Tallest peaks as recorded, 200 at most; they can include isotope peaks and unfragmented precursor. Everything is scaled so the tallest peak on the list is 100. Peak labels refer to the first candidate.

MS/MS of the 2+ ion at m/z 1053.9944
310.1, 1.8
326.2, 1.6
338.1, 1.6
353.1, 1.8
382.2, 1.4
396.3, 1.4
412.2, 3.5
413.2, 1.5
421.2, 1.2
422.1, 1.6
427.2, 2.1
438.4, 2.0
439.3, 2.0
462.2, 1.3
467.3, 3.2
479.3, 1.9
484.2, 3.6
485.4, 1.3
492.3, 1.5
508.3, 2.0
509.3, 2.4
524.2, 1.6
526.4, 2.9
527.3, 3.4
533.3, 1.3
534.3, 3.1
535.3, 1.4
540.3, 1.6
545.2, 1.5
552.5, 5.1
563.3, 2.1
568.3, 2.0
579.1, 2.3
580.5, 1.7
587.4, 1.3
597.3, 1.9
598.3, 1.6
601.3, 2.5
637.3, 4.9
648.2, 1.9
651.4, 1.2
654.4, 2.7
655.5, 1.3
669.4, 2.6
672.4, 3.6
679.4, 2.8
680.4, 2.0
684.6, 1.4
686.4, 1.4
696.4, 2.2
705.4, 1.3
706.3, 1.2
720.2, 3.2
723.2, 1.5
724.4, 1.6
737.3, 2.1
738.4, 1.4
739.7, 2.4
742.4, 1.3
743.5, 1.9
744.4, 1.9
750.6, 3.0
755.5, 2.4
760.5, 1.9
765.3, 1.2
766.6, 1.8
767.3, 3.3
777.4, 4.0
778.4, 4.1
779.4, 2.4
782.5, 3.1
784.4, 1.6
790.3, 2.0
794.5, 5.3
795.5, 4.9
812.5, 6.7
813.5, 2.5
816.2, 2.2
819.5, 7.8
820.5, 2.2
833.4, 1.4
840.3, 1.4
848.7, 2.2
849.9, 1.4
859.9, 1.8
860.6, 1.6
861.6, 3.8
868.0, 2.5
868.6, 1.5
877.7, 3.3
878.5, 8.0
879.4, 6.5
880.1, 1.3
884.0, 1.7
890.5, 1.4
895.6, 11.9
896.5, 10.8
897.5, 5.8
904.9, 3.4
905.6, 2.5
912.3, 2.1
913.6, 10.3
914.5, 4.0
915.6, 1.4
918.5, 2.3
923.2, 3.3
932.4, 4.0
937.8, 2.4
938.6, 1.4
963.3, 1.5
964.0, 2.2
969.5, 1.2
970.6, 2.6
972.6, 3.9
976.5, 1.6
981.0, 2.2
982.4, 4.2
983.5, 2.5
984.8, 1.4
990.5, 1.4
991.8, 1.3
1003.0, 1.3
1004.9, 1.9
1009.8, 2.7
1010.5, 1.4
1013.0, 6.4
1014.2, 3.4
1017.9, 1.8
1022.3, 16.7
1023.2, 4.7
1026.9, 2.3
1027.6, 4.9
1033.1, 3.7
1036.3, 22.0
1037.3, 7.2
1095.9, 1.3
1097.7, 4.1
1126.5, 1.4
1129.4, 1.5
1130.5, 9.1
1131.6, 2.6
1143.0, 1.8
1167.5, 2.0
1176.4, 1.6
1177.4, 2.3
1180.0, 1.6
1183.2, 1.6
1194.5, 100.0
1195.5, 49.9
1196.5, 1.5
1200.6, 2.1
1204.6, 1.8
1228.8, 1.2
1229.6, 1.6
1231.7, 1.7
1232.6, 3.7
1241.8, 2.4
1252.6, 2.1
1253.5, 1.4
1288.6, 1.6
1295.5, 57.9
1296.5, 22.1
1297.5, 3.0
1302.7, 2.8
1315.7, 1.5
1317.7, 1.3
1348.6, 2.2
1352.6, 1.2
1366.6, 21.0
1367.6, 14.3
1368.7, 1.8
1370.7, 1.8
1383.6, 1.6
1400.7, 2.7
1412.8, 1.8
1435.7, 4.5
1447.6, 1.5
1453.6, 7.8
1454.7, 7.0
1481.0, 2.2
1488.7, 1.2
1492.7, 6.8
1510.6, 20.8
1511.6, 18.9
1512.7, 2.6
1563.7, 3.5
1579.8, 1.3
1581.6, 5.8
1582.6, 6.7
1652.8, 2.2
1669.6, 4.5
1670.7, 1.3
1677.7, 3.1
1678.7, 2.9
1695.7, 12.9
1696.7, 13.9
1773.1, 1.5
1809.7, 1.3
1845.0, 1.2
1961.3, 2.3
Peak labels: 601.3 (y_4), 672.4 (y_5 +A), 819.5 (y_6 +M[+15.9949]), 982.4 (y_7 +Y), 1194.5 (y_9 +PD), 1295.5 (y_10 +T), 1366.6 (y_11 +A), 1453.6 (y_12 +S), 1510.6 (y_13 +G), 1581.6 (y_14 +A), 1695.7 (y_15 +N), 904.9 (y_16 2+ +I), 412.2 (b_4), 526.4 (b_5 +N), 654.4 (b_7 +AG), 812.5 (b_9 +SA), 913.6 (b_10 +T), 1348.6 (y_11-H2O), 1492.7 (y_13-H2O), 1563.7 (y_14-H2O), 1677.7 (y_15-H2O), 509.3 (b_5-NH3), 637.3 (b_7-NH3), 794.5 (b_9-H2O), 895.6 (b_10-H2O), 1652.8 (b_16-NH3), 655.5 (b_7 iso1), 813.5 (b_9 iso1), 820.5 (y_6 iso1), 914.5 (b_10 iso1), 983.5 (y_7 iso1), 1195.5 (y_9 iso1), 1296.5 (y_10 iso1), 1367.6 (y_11 iso1), 1454.7 (y_12 iso1), 1511.6 (y_13 iso1), 1582.6 (y_14 iso1), 1696.7 (y_15 iso1)
Putative IDs: {"LNAINAGSATPDYM[+15.9949]AYQYK": 0.99}
PTMs: oxidation on M14
Molecular formula: C93H139N23O31S
Theoretical neutral mass: 2105.9728 Da
Matched intensity: 53%
Cleavages seen: 12 of 18
Residues whose order the peaks leave open: L1-A3, P11-D12, Y16-K19

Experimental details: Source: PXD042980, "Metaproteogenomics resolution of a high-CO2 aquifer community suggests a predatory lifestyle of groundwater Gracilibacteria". The sample: organism: groundwater microbial community; material: filtered groundwater biomass; setting: high-CO2 cold-water geyser groundwater; extract: SDS protein extract, in-gel tryptic digest. The digest was prepared with trypsin. Instrument: LTQ Orbitrap Elite; fragmentation: CID. Expect fragment mass errors of up to 0.5 m/z.